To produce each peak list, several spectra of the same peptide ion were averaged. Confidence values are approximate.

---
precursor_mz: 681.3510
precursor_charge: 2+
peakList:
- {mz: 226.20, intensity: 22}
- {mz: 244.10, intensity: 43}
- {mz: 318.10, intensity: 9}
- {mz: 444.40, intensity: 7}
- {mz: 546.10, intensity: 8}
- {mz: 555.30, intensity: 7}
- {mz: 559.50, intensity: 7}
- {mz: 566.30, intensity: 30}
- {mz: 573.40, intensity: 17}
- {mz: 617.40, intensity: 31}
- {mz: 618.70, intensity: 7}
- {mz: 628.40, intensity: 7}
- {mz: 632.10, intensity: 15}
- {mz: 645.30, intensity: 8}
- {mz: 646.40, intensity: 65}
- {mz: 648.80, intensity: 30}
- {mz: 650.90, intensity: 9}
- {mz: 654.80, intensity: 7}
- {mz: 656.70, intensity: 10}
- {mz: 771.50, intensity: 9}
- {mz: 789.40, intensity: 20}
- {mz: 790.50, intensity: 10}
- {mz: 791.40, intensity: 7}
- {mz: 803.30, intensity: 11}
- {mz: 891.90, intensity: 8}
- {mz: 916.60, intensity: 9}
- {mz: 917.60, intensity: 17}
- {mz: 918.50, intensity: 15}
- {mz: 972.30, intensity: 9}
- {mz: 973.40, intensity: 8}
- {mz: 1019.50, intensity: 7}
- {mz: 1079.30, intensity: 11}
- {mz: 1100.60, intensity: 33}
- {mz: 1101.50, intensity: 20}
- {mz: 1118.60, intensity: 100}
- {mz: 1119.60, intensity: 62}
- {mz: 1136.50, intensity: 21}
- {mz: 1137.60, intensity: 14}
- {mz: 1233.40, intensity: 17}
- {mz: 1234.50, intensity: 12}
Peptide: KPGYLDDETVPK
Confidence: 0.99
Mods: none; Bond coverage: 9 of 11; Protein match: Glucose-6-phosphate 1-dehydrogenase (zwf1, O00091); Order taken from the database: P11-K12
Matched peaks: 244.10 y2; 444.40 y4; 573.40 y5; 803.30 y7; 916.60 y8; 1079.30 y9; 1136.50 y10; 1233.40 y11; 617.40 y11++; 226.20 b2; 559.50 b5; 789.40 b7; 1019.50 b9; 1118.60 b10; 555.30 y5-H2O; 771.50 b7-H2O; 1100.60 b10-H2O; 790.50 b7 13C; 1119.60 b10 13C; 1137.60 y10 13C; 1234.50 y11 13C

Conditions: Sample species: Schizosaccharomyces pombe. Fragmentation: CID. The fragment scans are low resolution (about ±0.5 m/z).